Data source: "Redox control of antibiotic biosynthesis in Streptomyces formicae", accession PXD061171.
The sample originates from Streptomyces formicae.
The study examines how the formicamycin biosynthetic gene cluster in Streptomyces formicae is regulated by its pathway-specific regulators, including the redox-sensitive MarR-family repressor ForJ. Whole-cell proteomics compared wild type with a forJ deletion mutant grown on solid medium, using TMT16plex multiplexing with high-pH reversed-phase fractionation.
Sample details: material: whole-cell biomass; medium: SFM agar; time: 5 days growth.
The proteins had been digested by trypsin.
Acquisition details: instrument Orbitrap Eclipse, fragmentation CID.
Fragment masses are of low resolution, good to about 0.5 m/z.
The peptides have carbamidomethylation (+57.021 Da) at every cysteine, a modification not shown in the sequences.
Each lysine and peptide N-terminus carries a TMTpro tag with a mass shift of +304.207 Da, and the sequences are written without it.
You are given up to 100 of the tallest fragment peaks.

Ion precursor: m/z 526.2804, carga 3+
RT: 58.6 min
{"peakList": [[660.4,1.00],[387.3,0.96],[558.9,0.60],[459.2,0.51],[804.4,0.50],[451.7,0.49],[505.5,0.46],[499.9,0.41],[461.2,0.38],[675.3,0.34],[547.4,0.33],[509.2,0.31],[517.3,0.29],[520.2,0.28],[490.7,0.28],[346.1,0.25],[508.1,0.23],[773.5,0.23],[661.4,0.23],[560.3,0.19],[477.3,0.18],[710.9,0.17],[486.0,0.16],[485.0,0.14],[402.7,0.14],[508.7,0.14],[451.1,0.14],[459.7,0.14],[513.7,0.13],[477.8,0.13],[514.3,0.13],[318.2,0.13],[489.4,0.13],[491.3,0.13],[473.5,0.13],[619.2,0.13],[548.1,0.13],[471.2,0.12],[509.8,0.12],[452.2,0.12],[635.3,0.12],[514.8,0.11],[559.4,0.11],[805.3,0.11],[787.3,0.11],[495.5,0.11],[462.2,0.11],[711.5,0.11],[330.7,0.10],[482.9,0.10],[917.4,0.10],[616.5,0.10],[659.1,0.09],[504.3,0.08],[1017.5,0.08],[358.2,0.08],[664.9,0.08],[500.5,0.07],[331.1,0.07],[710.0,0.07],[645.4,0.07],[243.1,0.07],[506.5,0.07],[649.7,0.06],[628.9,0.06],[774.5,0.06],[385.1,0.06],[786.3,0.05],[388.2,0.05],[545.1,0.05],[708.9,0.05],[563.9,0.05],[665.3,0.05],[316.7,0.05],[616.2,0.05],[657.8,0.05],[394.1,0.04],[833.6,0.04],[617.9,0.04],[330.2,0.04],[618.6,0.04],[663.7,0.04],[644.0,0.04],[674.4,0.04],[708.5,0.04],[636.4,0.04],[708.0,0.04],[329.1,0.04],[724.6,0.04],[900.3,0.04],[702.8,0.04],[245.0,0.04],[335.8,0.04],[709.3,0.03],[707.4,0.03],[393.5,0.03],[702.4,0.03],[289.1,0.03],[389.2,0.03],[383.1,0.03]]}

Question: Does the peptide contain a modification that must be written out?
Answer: No modifications to list.

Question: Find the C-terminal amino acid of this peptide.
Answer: Arginine, symbol R.

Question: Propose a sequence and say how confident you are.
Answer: AGGGIIEDVDGNR
Probability: 0.99
Other contenders: none found

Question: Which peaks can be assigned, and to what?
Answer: 289.1 [y(2)], 346.1 [y(3)], 387.3 [b(6)^2], 402.7 [y(7)^2], 451.7 [b(7)^2], 459.2 [y(8)^2], 461.2 [y(4)], 462.2 [y(4) isotope], 509.2 [b(8)^2], 547.4 [b(4)], 558.9 [b(9)^2], 560.3 [y(5)], 616.5 [b(10)^2], 660.4 [b(5)], 661.4 [b(5) isotope], 675.3 [y(6)], 773.5 [b(6)], 774.5 [b(6) isotope], 786.3 [y(7)-18], 787.3 [y(7)-17], 804.4 [y(7)], 805.3 [y(7) isotope], 917.4 [y(8)], 1017.5 [b(8)]